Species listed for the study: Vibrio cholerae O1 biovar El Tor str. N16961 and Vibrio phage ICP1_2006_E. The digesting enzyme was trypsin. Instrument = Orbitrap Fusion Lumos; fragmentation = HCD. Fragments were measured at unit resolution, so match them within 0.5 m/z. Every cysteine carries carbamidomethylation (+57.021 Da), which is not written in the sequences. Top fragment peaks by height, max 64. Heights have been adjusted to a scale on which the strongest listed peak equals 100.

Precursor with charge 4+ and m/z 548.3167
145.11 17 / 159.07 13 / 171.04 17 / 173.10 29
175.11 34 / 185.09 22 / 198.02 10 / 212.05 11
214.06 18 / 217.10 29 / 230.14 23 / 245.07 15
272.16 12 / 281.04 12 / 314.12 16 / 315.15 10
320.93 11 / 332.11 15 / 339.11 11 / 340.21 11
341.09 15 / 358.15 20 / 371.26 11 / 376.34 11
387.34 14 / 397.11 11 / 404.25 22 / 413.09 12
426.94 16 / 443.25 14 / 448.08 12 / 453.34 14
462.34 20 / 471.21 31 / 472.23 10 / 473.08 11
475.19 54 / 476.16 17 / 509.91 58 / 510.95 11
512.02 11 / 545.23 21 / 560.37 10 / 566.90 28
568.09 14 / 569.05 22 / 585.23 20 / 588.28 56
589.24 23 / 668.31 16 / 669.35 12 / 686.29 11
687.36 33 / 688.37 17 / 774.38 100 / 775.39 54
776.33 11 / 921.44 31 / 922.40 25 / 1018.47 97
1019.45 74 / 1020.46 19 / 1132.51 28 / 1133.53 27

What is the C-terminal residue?
The residue is arginine (R).

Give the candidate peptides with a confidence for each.
KTGAINTTTAVNPFSVLATKR
Estimated confidence: high

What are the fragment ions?
  175.11 y1
  212.05 b2-H2O
  230.14 b2
  341.09 b4-NH3
  358.15 b4
  404.25 y3
  443.25 a5
  471.21 b5
  472.23 b5 M+1
  475.19 y4
  476.16 y4 M+1
  509.91 y9^2
  566.90 y10^2
  585.23 b6
  588.28 y5
  589.24 y5 M+1
  668.31 b7-H2O
  686.29 b7
  687.36 y6
  688.37 y6 M+1
  774.38 y7
  775.39 y7 M+1
  921.44 y8
  1018.47 y9
  1019.45 y9 M+1
  1132.51 y10

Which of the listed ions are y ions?
y1, y3, y4, y5, y6, y7, y8, y9 and y10.

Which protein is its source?
Putative major head protein (ORF122, F1D1E5, Vibrio phage), residues 168 to 188.

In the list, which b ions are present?
b2, b4, b5, b6 and b7.

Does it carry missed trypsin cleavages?
2, namely after K1 and K20.